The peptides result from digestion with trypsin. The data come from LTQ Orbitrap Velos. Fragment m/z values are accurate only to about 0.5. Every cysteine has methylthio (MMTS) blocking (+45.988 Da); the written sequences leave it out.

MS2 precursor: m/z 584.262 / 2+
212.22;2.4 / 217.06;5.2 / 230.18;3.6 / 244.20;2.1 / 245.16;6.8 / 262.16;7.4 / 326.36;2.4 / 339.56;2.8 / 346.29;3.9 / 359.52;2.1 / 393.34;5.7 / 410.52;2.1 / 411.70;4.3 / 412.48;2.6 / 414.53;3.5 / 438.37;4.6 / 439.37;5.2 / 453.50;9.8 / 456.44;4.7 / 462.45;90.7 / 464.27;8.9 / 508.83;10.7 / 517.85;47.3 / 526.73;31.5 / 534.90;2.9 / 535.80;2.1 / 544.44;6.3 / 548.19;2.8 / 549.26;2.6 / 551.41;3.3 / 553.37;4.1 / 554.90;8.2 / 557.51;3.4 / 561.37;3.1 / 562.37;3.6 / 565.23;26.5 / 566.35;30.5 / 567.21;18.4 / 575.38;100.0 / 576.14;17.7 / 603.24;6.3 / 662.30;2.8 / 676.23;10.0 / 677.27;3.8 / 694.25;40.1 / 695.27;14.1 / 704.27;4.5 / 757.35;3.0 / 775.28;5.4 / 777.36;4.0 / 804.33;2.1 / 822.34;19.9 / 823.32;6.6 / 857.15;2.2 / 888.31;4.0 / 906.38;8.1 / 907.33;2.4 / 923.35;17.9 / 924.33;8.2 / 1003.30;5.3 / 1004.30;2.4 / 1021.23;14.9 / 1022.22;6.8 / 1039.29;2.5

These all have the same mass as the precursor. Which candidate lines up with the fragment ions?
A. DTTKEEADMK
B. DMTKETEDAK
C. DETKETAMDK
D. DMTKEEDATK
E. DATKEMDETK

C: DETKETAMDK. Match counts for b and y ions: 8 for A, 5 for B, 18 for C, 4 for D and 3 for E.

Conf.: 0.99
Fragment annotation:
217.06 a_2
262.16 y_2
346.29 b_3
393.34 y_3
462.45 y_8^2+
464.27 y_4
517.85 y_9-H2O^2+
526.73 y_9^2+
548.19 y_5-NH3
565.23 y_5
575.38 precursor-H2O^2+
603.24 b_5
676.23 y_6-H2O or a_6
694.25 y_6
695.27 y_6 isotope
704.27 b_6
757.35 b_7-H2O
775.28 b_7
804.33 y_7-H2O
822.34 y_7
823.32 y_7 isotope
888.31 b_8-H2O
906.38 b_8
907.33 b_8 isotope
923.35 y_8
924.33 y_8 isotope
1003.30 b_9-H2O
1021.23 b_9
1022.22 b_9 isotope